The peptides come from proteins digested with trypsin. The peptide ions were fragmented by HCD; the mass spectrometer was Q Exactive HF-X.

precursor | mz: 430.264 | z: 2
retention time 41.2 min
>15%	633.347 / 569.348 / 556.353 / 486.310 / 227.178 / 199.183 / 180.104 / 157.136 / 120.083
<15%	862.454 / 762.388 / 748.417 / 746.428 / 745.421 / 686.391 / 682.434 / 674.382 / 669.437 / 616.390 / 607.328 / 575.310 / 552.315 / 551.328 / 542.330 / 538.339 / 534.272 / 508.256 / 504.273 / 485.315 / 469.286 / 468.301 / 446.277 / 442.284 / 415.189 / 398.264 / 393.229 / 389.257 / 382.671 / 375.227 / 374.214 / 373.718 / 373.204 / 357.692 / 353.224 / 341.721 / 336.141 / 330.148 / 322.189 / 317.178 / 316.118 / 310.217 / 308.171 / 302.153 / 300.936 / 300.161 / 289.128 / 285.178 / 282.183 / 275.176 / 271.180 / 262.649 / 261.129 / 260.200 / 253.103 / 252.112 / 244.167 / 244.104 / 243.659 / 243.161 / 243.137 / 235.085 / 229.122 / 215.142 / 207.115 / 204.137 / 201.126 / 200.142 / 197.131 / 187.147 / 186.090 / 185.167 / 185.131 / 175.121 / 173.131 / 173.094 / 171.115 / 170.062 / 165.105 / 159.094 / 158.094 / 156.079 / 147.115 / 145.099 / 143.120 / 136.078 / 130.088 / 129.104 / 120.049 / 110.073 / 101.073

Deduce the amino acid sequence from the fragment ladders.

Charge 2+ and m/z 430.264 put the neutral mass of the precursor at 858.513 Da.

The y-ion series, read from the C-terminus, with a start of 19.018 (water plus a proton):
y1 175.121: +156.103 = R
y3 389.257: +214.136 = tentatively L/I + T, order unknown
y4 486.310: +97.053 = P
y5 633.347: +147.037 = M(+15.99)
y6 746.428: +113.081 = L/I
Subtracting the last y ion from MH+: 113.09 = L/I

b fragments, read from the N-terminus, starting with one proton (1.007):
b2 227.178: +226.171 = tentatively L/I + L/I
b3 374.214: +147.036 = M(+15.99)

Sequence with mass gaps: LLM(+15.99)P[214.136]R. Each L may be isoleucine.

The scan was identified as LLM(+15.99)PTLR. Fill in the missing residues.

214.136 = TL (calculated 214.132)
The whole peptide comes to 858.500 Da, against 858.513 measured.

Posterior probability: 98%
Fragment matches:
mz,ion
158.094,y1-NH3
175.121,y1
187.147,internal TL-CO
197.131,internal TL-H2O
199.183,a2
215.142,internal TL
227.178,b2
243.659,y4²⁺
261.129,internal LM(+15.99)
271.180,y2-NH3
285.178,y5-CH4SO²⁺
308.171,y5-H2O²⁺
310.217,b3-CH4SO
317.178,y5²⁺
341.721,y6-CH4SO²⁺
373.718,y6²⁺
374.214,b3
389.257,y3
398.264,precursor-CH4SO²⁺
468.301,y4-H2O
469.286,y4-NH3
486.310,y4
569.348,y5-CH4SO
633.347,y5
682.434,y6-CH4SO
746.428,y6